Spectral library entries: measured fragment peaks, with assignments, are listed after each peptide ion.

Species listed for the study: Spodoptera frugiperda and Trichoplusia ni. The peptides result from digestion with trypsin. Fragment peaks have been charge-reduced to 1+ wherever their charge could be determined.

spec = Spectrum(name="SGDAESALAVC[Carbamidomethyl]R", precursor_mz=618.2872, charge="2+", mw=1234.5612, mz_array=np.array([140.587,143.850,147.392,147.412,147.420,169.772,175.119,178.232,224.599,336.945,505.250,591.265,689.373,776.412,781.016,905.450,976.482]), intensity_array=np.array([0.13,0.13,0.18,0.88,0.31,0.16,0.24,1.00,0.16,0.20,0.30,0.23,0.24,0.34,0.20,0.20,0.18]), assignment=["","","","","","","y1","","","","y4","","y6","y7","","y8","y9"])
Match confidence: very high, 99%